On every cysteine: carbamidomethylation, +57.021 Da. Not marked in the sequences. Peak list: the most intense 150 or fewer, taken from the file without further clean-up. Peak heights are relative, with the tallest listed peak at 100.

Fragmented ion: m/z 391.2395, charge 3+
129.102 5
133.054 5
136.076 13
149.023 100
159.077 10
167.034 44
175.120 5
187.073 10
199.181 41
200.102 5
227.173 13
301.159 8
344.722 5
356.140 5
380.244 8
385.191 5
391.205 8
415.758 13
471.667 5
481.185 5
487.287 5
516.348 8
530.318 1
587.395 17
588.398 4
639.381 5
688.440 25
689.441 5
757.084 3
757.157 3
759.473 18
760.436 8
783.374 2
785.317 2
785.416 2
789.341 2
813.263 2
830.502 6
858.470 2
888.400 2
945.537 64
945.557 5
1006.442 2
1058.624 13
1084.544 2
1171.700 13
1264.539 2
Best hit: LIDAATAQLKK, probability 99%
Modified residues: none | Chemical formula: C52H94N14O16 | Calculated monoisotopic mass: 1170.6972 Da | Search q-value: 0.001 | Source protein: Gamma aminobutyrate transaminase 1, mitochondrial (LOC101512659, A0A1S2YJY7) | Residues: 119-129 | Residues whose order the peaks leave open: Q8-K11
Peak annotations:
129.102	y1-H2O
159.077	DA-CO internal
187.073	DA internal
199.181	a2
200.102	AQ internal
227.173	b2
344.722	y6++
380.244	y7++
415.758	y8++
516.348	y4
587.395	y5
588.398	y5 isotope
688.440	y6
689.441	y6 isotope
759.473	y7
830.502	y8
945.537	y9
1058.624	y10
1171.700	parent

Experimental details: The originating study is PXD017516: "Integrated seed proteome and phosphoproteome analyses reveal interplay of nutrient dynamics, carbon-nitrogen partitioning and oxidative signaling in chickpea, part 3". Taxonomy: Cicer arietinum. Phosphoproteome study of chickpea seeds across three sequential developmental phases (nutrient synthesis, accumulation and utilization), spanning the photoheterotrophic developing seed to mature and germinating seeds. TiO2-enriched phosphopeptides from each phase were analysed in triplicate. The peptides come from proteins digested with trypsin. Acquisition instrument: TripleTOF 6600.